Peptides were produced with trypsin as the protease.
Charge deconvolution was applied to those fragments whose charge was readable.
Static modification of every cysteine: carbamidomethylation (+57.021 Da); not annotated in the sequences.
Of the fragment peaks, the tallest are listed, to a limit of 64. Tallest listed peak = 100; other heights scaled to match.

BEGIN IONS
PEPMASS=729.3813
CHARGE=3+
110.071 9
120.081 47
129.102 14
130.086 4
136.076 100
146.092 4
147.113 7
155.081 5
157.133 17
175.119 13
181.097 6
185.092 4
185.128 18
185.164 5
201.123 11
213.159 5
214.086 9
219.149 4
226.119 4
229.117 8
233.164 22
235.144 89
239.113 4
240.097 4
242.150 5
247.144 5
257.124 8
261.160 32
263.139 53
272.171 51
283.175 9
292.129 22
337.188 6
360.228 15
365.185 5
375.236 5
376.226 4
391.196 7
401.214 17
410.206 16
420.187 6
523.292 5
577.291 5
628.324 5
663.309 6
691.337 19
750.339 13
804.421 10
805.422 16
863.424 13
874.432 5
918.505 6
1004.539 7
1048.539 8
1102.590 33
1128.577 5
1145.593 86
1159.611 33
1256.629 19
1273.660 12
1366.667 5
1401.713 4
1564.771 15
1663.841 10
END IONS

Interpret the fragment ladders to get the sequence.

The precursor ion (m/z 729.3813, charge 3+) has a neutral mass of 2185.122 Da.

y ions read from the C-terminal end; the starting point is water plus a proton (19.018):
y1 175.119: +156.101 = R
y2 272.171: +97.052 = P
y3 401.214: +129.043 = E
y5 663.309: +262.095 = a gap that fits D + F, or M + M (order open)
y6 750.339: +87.030 = S
y7 863.424: +113.085 = L/I
y9 1048.539: +185.115 = a gap that fits G + K (order open)
y10 1145.593: +97.054 = P
y11 1273.660: +128.067 = Q
y12 1401.713: +128.053 = Q
y13 1564.771: +163.058 = Y
y14 1663.841: +99.070 = V
From: last y ion; to: whole peptide (MH+); difference: 522.29 = a stretch that the mass alone does not identify

Series: b; read from: N-terminus; start: a proton (1.007):
b2 263.139: +262.132 = a gap that fits V + Y (order open)
b3 410.206: +147.067 = F
b4 523.292: +113.086 = L/I

Combined: [262.132 Da]FLVYQQP[185.115 Da]LS[262.095 Da]EPR. These steps give only the mass of each gap. Read L as L or I.

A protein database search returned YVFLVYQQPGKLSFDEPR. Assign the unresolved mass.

YV weighs 262.132, for the gap of 262.132.
GK weighs 185.116, for the gap of 185.115.
FD weighs 262.095, for the gap of 262.095.
Total: 2185.121 Da calculated, 2185.122 Da from the precursor.

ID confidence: near certain
Ion assignments: {"120.081": "imm F", "136.076": "imm Y", "155.081": "int PG", "175.119": "y1", "185.164": "int LV-CO", "201.123": "int LS", "213.159": "int LV", "219.149": "int VF-CO", "226.119": "int QP", "233.164": "int FL-CO", "235.144": "a2", "247.144": "int VF", "257.124": "int QQ", "261.160": "int FL", "263.139": "b2", "272.171": "y2", "283.175": "int PGK", "292.129": "int YQ", "360.228": "int VFL", "391.196": "int VYQ", "401.214": "y3", "410.206": "b3", "420.187": "int YQQ", "523.292": "b4", "628.324": "y11-H2O 2+", "663.309": "y5", "750.339": "y6", "863.424": "y7", "1048.539": "y9", "1145.593": "y10", "1256.629": "y11-NH3", "1273.660": "y11", "1401.713": "y12", "1564.771": "y13", "1663.841": "y14"}